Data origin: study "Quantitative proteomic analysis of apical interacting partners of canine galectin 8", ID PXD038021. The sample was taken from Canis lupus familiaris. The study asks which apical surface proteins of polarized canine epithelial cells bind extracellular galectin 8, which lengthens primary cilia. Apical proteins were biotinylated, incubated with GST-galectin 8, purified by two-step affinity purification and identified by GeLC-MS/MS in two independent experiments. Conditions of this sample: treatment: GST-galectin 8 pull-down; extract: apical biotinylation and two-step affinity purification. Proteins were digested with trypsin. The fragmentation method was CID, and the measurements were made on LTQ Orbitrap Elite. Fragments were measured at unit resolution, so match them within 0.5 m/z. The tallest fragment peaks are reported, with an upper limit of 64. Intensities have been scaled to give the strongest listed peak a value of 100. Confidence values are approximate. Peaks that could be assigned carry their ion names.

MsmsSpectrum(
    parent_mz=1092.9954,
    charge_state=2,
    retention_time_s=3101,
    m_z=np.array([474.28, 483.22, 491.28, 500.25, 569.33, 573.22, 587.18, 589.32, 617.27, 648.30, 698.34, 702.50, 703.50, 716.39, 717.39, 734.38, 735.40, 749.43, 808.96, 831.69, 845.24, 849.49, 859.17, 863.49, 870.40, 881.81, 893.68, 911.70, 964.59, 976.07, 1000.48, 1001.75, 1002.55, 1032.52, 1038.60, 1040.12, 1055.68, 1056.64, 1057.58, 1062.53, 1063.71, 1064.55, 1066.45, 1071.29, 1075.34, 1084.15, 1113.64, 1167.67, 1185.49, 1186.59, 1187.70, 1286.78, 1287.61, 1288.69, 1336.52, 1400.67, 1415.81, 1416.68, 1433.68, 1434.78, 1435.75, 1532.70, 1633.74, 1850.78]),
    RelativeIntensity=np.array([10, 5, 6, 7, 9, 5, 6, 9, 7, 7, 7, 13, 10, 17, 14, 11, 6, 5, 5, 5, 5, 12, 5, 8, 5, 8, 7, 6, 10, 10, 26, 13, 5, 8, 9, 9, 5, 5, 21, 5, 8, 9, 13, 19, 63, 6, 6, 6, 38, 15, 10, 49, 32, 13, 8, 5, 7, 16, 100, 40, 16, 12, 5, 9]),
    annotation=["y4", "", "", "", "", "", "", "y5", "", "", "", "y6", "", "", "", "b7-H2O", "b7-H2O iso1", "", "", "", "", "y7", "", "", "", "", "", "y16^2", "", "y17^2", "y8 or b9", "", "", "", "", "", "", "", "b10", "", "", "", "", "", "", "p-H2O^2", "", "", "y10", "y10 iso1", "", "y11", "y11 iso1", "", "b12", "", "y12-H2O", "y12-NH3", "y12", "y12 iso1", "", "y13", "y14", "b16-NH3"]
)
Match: FSESTTVFTGQC[Trioxidation]FIDRNGK
Confidence in the match: 85%
Lower-ranked matches: none of these - 15%
Modifications: trioxidation on C12
Calculated monoisotopic mass: 2183.9793 Da
Error: -1.4 ppm
Bonds covered: 12 of 18
Species: Gallus gallus
Neutral mass: 2183.976 Da